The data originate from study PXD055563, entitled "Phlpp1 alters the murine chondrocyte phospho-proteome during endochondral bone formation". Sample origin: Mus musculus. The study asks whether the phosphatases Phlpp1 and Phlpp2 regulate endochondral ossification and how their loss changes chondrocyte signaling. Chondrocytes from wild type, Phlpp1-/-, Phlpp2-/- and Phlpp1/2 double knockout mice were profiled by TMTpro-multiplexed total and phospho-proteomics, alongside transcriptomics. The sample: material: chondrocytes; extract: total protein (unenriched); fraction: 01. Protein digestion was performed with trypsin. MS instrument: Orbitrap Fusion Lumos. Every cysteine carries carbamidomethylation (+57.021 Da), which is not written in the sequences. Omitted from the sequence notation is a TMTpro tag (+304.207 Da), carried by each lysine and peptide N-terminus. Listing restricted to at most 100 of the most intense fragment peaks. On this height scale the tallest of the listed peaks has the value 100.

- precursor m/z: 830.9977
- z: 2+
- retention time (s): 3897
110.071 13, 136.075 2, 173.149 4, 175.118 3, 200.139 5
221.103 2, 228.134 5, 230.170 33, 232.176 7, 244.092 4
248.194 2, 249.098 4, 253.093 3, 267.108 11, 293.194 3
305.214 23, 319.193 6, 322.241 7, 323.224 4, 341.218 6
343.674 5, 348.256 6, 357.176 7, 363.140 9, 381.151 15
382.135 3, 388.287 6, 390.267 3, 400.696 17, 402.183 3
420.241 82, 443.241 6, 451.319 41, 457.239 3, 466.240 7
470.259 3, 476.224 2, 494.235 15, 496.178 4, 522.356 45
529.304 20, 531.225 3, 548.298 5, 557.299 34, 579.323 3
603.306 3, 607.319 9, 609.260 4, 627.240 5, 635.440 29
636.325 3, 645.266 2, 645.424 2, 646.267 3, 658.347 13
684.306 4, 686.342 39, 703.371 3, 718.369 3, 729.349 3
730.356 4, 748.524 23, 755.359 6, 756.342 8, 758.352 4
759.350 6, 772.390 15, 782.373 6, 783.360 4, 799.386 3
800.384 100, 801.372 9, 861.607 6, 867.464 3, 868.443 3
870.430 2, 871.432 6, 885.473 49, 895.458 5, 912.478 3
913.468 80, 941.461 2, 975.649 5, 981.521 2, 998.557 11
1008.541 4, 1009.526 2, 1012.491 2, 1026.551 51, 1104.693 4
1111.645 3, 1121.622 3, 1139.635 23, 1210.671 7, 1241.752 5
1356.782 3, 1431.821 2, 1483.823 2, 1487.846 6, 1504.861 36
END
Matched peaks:
451.319 → y1
522.356 → y2
635.440 → y3
748.524 → y4
861.607 → y5
975.649 → y6
1104.693 → y7
1241.752 → y8
420.241 → b1
557.299 → b2
686.342 → b3
800.384 → b4
400.696 → b4++
913.468 → b5
457.239 → b5++
1026.551 → b6
1139.635 → b7
1210.671 → b8
782.373 → b4-H2O
783.360 → b4-NH3
895.458 → b5-H2O
1008.541 → b6-H2O
1009.526 → b6-NH3
1121.622 → b7-H2O
529.304 → a2
658.347 → a3
772.390 → a4
885.473 → a5
998.557 → a6
1111.645 → a7
200.139 → internal-NI-CO
228.134 → internal-NI
244.092 → internal-EN
249.098 → internal-HE-H2O
267.108 → internal-HE
341.218 → internal-NII
357.176 → internal-ENI
363.140 → internal-HEN-H2O
381.151 → internal-HEN
470.259 → internal-ENII
494.235 → internal-HENI
110.071 → immonium H
305.214 → tag ion
Peptide: DHENIIIAK (99%)
Modified residues: only the fixed ones | Molecular formula: C62[13C]14H127N15[15N]4O21 | Cleavages seen: 8 of 8 | Protein match: Protein disulfide-isomerase (P4hb, P09103) | Position in protein: 418-426 | Protein's organism: Mus musculus | Measured neutral mass: 1659.981 Da